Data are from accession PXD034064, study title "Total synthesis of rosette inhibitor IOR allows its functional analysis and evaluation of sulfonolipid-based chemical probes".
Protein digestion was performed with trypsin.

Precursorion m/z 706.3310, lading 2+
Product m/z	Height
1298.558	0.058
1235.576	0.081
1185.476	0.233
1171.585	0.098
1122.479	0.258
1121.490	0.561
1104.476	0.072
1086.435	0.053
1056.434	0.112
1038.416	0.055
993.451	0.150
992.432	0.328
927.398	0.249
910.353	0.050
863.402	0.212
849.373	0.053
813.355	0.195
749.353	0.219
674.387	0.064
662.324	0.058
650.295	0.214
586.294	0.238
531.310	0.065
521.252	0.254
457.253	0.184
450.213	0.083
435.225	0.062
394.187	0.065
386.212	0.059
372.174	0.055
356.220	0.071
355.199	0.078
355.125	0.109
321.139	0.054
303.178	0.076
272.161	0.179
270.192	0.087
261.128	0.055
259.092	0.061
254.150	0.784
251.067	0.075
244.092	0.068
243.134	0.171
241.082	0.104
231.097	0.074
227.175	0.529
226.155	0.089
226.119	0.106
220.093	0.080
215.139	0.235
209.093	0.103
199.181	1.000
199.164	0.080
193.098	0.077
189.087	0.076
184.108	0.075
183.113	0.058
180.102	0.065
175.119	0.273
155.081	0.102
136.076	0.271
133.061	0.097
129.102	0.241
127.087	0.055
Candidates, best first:
  ILEENYEAM(+15.99)QR | 99%
Modified residues: oxidation on M9
Calculated monoisotopic mass: 1410.6449 Da
Precursor error: +1.8 ppm
Explained intensity: 52%
Backbone bonds with an ion: 10 of 10
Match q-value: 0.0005
Protein match: alpha-L-rhamnosidase (GCM10007049_34540, A0A918UWM5)
Protein positions: 547-557
Neutral mass: 1410.647 Da
Order taken from the database: none
Peaks accounted for: 136.076 = imm. Y, 175.119 = y1, 199.181 = a2, 227.175 = b2, 303.178 = y2, 356.220 = b3, 372.174 = int. LEE, 386.212 = y3-64, 450.213 = y3, 457.253 = y4-64, 521.252 = y4, 586.294 = y5-64, 650.295 = y5, 749.353 = y6-64, 813.355 = y6, 863.402 = y7-64, 927.398 = y7, 1038.416 = y8-18, 1056.434 = y8, 1121.490 = y9-64, 1185.476 = y9, 1298.558 = y10